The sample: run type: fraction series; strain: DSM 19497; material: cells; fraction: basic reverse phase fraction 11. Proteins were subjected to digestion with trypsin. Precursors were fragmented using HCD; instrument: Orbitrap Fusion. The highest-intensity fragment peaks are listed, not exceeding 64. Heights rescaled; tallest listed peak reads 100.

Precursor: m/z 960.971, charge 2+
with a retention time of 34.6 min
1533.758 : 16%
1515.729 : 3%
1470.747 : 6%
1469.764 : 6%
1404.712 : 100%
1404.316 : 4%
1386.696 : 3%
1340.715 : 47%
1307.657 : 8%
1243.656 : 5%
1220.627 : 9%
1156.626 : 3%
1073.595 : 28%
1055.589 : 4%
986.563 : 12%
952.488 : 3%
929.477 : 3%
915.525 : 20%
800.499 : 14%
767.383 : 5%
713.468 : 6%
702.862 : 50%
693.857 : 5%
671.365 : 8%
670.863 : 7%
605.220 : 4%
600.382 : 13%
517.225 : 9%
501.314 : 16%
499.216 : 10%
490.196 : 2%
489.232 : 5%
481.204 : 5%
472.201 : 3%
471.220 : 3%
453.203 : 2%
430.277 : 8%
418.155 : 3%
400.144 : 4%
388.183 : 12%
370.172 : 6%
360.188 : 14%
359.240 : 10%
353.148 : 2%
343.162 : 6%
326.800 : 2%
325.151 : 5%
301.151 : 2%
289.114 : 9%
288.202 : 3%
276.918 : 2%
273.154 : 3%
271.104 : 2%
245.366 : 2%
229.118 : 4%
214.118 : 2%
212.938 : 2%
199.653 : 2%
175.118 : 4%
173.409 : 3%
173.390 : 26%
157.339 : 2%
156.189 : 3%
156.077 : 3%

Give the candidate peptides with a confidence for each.
SSGGVEPSM(ox)SADSIVAAALR
Assignment confidence: 0.99
Also possible: -

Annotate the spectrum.
1404.712 (y14), 702.862 (y14++), 1340.715 (y14-CH4SO), 1073.595 (y11), 915.525 (y9), 1533.758 (y15), 501.314 (y5), 800.499 (y8), 360.188 (a5), 600.382 (y6), 986.563 (y10), 388.183 (b5), 359.240 (y3), 499.216 (b6-H2O), 1220.627 (y12), 517.225 (b6), 289.114 (b4), 1307.657 (y13), 430.277 (y4), 671.365 (y14-CH4SO++ iso1), 670.863 (y14-CH4SO++), 713.468 (y7), 1469.764 (y15-CH4SO), 343.162 (int(GGVE)), 370.172 (b5-H2O), 767.383 (y15++), 1243.656 (y13-CH4SO), 489.232 (a6), 693.857 (y14-H2O++), 605.220 (int(PSM(ox)SAD)), 1055.589 (y11-H2O), 175.118 (y1), 229.118 (int(VE)), 288.202 (y2), 1386.696 (y14-H2O), 1156.626 (y12-CH4SO), 301.151 (int(SGGV)), 214.118 (int(GGV)), 271.104 (b4-H2O), 490.196 (int(PSM(ox)SA))

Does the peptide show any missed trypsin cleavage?
None were missed.

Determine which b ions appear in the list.
b4, b5 and b6.